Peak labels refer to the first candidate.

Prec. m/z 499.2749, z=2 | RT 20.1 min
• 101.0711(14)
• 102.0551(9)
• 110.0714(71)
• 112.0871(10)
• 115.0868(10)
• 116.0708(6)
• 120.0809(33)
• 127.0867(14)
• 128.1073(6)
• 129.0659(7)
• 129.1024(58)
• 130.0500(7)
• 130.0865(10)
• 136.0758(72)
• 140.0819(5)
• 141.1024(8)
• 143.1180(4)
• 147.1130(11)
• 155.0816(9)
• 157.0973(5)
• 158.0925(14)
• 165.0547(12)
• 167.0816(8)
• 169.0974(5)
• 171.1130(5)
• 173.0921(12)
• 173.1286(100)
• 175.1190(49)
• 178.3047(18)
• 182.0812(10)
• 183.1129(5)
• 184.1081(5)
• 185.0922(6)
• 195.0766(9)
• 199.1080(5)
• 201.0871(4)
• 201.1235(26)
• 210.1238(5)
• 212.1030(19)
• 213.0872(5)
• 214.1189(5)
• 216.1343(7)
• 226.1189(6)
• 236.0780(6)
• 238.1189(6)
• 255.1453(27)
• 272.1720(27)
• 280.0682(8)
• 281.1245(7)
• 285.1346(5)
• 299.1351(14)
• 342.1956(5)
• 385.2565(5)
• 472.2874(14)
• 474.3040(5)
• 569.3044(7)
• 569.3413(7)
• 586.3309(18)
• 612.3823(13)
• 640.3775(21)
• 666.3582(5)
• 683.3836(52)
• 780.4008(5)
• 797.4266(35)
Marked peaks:
175.12 y1+
272.17 y2+
385.26 y3+
472.29 y4+
586.33 y5+
683.38 y6+
342.20 y6++
797.43 y7+
201.12 b2+
158.09 y1-NH3+
255.15 y2-NH3+
569.30 y5-NH3+
666.36 y6-NH3+
780.40 y7-NH3+
183.11 b2-H2O+
173.13 a2+
281.12 internal-PNS-H2O
299.14 internal-PNS
112.09 Imm-R-NH3
Best match: TVNPNSLPR - very high
Modified residues: none
Molecular formula: C42H72N14O14
Calculated monoisotopic mass: 996.5352 Da
Precursor error: +0.0 ppm
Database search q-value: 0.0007
From protein: Peptidase C1A papain C-terminal domain-containing protein (O3P69_019610, A0AAW0SYC0)
Position in protein: 76-84
Protein's organism: Scylla paramamosain
Neutral mass: 996.535 Da
Stretches of unproven order: T1-V2

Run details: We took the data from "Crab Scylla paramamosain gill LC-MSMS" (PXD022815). The sample derives from Scylla paramamosain. The proteins had been digested by trypsin. Instrument: Orbitrap Fusion Lumos, HCD.